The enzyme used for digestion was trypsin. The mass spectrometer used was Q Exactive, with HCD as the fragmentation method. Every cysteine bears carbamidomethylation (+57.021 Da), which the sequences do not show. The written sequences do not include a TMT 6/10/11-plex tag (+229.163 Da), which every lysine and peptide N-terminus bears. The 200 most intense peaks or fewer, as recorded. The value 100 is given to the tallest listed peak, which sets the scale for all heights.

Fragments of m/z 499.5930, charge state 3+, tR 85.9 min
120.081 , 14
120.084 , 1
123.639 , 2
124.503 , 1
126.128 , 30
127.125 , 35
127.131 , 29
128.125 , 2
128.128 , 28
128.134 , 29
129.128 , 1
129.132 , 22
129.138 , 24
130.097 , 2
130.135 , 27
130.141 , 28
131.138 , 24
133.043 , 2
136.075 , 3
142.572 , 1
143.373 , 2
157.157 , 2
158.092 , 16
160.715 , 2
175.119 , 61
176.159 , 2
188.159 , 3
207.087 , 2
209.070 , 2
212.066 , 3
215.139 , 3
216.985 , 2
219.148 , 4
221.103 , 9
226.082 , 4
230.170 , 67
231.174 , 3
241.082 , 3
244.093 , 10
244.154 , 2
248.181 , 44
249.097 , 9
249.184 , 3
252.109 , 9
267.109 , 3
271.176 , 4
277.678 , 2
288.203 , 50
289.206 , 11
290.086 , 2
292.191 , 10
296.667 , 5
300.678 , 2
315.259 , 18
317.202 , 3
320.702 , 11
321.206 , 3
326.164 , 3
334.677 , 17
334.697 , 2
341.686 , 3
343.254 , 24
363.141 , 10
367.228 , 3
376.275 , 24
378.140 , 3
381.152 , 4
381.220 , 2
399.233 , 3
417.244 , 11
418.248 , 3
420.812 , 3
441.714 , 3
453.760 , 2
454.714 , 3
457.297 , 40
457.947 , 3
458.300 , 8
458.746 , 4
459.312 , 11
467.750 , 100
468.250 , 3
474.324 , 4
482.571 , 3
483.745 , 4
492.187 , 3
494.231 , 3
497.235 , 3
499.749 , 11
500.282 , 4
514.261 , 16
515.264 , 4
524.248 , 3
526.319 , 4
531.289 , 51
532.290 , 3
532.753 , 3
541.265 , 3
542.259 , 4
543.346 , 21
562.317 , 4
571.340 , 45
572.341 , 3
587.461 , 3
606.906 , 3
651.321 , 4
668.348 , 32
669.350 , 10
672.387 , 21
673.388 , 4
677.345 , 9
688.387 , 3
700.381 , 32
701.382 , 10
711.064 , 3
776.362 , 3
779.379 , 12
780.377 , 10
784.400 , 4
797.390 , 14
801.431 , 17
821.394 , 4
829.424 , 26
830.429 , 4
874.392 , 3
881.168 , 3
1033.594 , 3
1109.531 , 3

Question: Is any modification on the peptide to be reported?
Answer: Modifications to report: none.

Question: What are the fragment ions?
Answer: 175.12 (y1) | 288.20 (y2) | 417.24 (y3) | 531.29 (y4) | 668.35 (y5) | 334.68 (y5++) | 797.39 (y6) | 343.25 (b1) | 457.30 (b2) | 571.34 (b3) | 700.38 (b4) | 829.42 (b5) | 483.75 (b6++) | 158.09 (y1-NH3) | 271.18 (y2-NH3) | 399.23 (y3-H2O) | 514.26 (y4-NH3) | 651.32 (y5-NH3) | 326.16 (y5-NH3++) | 779.38 (y6-H2O) | 454.71 (y7-H2O++) | 315.26 (a1) | 543.35 (a3) | 672.39 (a4) | 801.43 (a5) | 226.08 (int(NE-H2O)) | 244.09 (int(NE)) | 249.10 (int(EH-H2O)) | 252.11 (int(HN)) | 267.11 (int(EH)) | 363.14 (int(EHN-H2O)) | 381.15 (int(EHN)) | 230.17 (tag ion) | 126.13 (reporter) | 127.13 (reporter) | 127.13 (reporter) | 128.13 (reporter) | 128.13 (reporter) | 128.13 (reporter) | 129.13 (reporter) | 129.13 (reporter) | 129.14 (reporter) | 130.14 (reporter) | 130.14 (reporter) | 131.14 (reporter) | 231.17 (tag ion 13C) | 289.21 (y2 13C) | 418.25 (y3 13C) | 458.30 (b2 13C) | 515.26 (y4-NH3 13C) | 532.29 (y4 13C) | 572.34 (b3 13C) | 669.35 (y5 13C) | 673.39 (a4 13C) | 701.38 (b4 13C) | 780.38 (y6-H2O 13C) | 830.43 (b5 13C)

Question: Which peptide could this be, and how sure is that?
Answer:
1. LNNEEHNELR (99%)

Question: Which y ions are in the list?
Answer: y1, y2, y3, y4, y5 and y6.